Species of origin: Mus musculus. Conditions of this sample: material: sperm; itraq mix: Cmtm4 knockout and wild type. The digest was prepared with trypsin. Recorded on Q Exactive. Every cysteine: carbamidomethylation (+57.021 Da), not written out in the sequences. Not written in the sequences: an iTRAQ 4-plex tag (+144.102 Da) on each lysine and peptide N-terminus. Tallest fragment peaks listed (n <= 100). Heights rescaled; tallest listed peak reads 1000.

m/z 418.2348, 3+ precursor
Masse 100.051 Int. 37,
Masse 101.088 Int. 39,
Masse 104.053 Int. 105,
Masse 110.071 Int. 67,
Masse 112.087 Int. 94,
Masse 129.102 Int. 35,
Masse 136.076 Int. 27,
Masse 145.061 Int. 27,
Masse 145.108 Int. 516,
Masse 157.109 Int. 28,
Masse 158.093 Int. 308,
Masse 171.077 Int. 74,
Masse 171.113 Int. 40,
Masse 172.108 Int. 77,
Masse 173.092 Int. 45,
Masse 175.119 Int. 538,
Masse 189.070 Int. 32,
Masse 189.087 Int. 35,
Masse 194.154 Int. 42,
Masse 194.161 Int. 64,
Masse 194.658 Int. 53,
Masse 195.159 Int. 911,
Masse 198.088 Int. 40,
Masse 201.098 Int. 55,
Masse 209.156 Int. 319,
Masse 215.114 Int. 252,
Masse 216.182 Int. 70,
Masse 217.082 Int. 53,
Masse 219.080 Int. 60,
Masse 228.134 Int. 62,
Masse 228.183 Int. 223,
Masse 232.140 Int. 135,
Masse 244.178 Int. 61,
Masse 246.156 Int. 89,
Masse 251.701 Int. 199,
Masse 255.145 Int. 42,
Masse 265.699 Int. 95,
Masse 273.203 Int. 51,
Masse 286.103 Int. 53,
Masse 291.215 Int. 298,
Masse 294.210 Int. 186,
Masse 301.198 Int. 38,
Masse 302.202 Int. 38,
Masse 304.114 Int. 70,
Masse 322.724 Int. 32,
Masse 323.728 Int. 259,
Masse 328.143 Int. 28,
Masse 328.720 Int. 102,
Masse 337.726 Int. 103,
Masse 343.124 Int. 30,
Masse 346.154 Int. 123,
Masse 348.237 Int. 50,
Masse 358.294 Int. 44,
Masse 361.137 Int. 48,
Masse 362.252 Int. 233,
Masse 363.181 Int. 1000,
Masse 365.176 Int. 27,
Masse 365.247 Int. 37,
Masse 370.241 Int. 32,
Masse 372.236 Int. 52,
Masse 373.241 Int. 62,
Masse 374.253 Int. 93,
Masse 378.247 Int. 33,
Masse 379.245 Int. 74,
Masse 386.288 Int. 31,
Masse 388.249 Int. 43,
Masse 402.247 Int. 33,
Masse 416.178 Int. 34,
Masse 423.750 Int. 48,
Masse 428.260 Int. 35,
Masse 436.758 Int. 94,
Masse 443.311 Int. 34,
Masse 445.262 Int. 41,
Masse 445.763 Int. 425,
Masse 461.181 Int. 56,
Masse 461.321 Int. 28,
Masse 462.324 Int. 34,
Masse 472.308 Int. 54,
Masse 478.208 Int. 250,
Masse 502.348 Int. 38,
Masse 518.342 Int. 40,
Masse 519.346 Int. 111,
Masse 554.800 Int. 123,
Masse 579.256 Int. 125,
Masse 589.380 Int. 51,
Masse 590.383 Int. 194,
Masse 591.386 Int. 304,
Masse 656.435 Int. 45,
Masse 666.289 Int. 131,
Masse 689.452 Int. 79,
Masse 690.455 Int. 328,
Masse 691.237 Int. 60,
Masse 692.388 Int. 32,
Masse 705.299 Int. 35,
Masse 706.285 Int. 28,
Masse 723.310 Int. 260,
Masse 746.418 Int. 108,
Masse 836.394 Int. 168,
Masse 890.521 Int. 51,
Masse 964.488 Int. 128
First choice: KLGSTDMGR (99%)
Molecular formula: C46[13C]6H93N15[15N]2O16S
Calculated mass: 1251.6849 Da
Order not shown by the fragments: none
Interpreted peaks: 175.119 (y1) | 232.140 (y2) | 363.181 (y3) | 478.208 (y4) | 579.256 (y5) | 666.289 (y6) | 723.310 (y7) | 836.394 (y8) | 209.156 (b1^2) | 265.699 (b2^2) | 294.210 (b3^2) | 337.726 (b4^2) | 388.249 (b5^2) | 890.521 (b6) | 445.763 (b6^2) | 157.109 (y1-H2O) | 158.093 (y1-NH3) | 215.114 (y2-NH3) | 346.154 (y3-NH3) | 461.181 (y4-NH3) | 705.299 (y7-H2O) | 706.285 (y7-NH3) | 656.435 (b4-H2O) | 328.720 (b4-H2O^2) | 379.245 (b5-H2O^2) | 436.758 (b6-H2O^2) | 145.061 (int GS) | 171.077 (int ST-H2O) | 171.113 (int LG) | 189.070 (int MG) | 189.087 (int ST) | 217.082 (int TD) | 286.103 (int STD-H2O) | 304.114 (int STD) | 361.137 (int GSTD) | 104.053 (imm(M)) | 112.087 (imm(R-NH3)) | 145.108 (cleaved tag)